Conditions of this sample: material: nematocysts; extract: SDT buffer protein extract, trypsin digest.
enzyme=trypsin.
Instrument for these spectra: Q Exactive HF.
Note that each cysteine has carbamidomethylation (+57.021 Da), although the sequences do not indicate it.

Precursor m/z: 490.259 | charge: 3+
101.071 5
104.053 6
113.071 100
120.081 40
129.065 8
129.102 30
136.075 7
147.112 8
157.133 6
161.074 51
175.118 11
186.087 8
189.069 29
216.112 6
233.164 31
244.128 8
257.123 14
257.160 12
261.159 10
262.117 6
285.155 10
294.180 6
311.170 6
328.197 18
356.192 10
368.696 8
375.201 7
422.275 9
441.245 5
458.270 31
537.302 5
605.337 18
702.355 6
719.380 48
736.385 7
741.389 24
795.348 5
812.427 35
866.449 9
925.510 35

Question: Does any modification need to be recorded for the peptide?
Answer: No reportable modification.

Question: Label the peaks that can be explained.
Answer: y1 147.112, y2 294.180, y3 422.275, y4 537.302, y6 741.389, y7 812.427, y8 925.510, y12^2+ 605.337, b2 189.069, y1-H2O 129.102, a2 161.074, int GAG 186.087, int AGAG 257.123, int GAGV 285.155, Imm-M 104.053, Imm-F 120.081

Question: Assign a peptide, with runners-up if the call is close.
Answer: GMAGAGVLAGFDKFK, 0.99
Further peaks fit a co-eluting peptide: LFNFPSVR (2+), giving y1 175.118, b2 261.159, b3 375.201, y4 458.270, y6 719.380, y7 866.449